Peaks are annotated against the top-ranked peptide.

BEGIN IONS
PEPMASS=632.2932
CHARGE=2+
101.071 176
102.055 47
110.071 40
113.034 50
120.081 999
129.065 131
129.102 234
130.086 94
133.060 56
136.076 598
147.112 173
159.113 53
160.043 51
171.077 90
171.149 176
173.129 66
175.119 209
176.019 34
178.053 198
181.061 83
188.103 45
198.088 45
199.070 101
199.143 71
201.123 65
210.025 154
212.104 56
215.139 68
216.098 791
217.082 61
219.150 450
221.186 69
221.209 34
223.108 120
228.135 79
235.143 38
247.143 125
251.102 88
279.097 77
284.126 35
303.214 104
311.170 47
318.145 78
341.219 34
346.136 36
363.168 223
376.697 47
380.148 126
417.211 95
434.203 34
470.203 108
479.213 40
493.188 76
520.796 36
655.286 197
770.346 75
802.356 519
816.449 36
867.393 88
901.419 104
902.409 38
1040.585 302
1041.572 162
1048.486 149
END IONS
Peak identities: 101.07 is Imm-Q, 120.08 is Imm-F, 129.10 is y1-H2O, 130.09 is y1-NH3, 136.08 is Imm-Y, 147.11 is y1, 188.10 is a2, 198.09 is b2-H2O, 199.07 is b2-NH3, 216.10 is b2, 219.15 is internal FV-CO, 247.14 is internal FV, 346.14 is b3-NH3, 363.17 is b3, 470.20 is y3, 493.19 is internal FGQC[Carbamidomethyl], 655.29 is y5, 802.36 is y6, 901.42 is y7, 1048.49 is y8
Best hit: TNFVFGQC[Carbamidomethyl]YK [99%]
Theoretical neutral mass: 1262.5754 Da; Cleavages seen: 6 of 9; Termini: one end was not made by the enzyme

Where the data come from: Digestion: trypsin. Acquisition was done on Orbitrap Fusion. Fragments with a clear isotope pattern were recalculated as singly charged ions.